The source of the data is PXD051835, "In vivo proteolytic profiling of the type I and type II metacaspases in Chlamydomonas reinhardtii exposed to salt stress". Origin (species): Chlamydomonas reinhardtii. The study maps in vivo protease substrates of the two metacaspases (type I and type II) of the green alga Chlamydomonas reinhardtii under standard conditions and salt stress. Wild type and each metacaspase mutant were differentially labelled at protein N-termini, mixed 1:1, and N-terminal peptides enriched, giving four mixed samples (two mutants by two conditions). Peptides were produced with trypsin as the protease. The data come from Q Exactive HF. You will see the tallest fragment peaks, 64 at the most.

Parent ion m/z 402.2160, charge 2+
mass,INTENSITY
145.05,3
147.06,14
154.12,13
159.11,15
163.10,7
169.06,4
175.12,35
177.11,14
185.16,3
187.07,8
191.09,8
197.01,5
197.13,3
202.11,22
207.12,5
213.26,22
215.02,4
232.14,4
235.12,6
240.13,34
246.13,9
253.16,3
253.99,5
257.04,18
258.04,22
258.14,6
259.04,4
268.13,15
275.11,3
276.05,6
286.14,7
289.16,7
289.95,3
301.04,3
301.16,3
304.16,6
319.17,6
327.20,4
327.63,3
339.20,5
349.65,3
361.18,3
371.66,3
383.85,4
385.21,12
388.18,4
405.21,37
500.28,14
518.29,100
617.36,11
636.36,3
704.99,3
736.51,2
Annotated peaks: 169.06 -> b2-18 | 175.12 -> y1 | 187.07 -> b2 | 258.14 -> a3 | 268.13 -> b3-18 | 286.14 -> b3 | 304.16 -> y2 | 388.18 -> y3-17 | 405.21 -> y3 | 500.28 -> y4-18 | 518.29 -> y4 | 617.36 -> y5
Candidate sequences:
1. [Acetyl]-GSVLTER | near certain, 99%
Formula: C33H58N10O13; Precursor mass error: -1.3 ppm; Explained intensity: 44%; Cleavages seen: 5 of 6; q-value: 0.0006; Precursor neutral mass: 802.417 Da; Order not shown by the fragments: G1-S2